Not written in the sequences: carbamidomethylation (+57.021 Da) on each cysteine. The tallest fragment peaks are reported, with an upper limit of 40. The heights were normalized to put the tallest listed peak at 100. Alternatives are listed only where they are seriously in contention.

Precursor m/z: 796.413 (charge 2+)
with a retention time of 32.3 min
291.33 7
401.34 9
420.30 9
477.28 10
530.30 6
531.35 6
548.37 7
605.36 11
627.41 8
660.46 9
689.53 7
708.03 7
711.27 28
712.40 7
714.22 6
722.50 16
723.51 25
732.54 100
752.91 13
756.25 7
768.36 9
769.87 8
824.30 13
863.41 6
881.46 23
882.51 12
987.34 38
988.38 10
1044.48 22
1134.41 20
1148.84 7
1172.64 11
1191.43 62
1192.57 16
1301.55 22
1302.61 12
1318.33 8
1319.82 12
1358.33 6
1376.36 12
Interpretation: KSGKGFYIYQEGSK
Conf.: 99%
Also possible: n/a
Formula: C73H110N18O22
Explained intensity: 84%
Backbone bonds with an ion: 11 of 13
Protein's organism: Mus musculus
Neutral mass: 1590.811 Da
Order not shown by the fragments: G12-K14
Ions assigned: 291.33 [y(3)] | 401.34 [b(4)] | 420.30 [y(4)] | 530.30 [y(5)-H2O] | 531.35 [y(5)-NH3] | 548.37 [y(5)] | 605.36 [b(6)] | 660.46 [y(11)²⁺] | 711.27 [y(6)] | 712.40 [y(6) iso1] | 723.51 [b(13)²⁺ or y(13)-H2O²⁺] | 732.54 [y(13)²⁺] | 768.36 [b(7)] | 824.30 [y(7)] | 863.41 [b(8)-H2O] | 881.46 [b(8)] | 882.51 [b(8) iso1] | 987.34 [y(8)] | 988.38 [y(8) iso1] | 1044.48 [b(9)] | 1134.41 [y(9)] | 1172.64 [b(10)] | 1191.43 [y(10)] | 1192.57 [y(10) iso1] | 1301.55 [b(11)] | 1302.61 [b(11) iso1] | 1319.82 [y(11)] | 1376.36 [y(12)]

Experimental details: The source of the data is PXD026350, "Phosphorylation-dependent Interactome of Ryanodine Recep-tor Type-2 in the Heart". Taxonomy: Mus musculus. Sample conditions: material: heart ventricle lysate. Cleaved with trypsin. Instrument: LTQ Orbitrap Discovery, CID. Expect fragment mass errors of up to 0.5 m/z.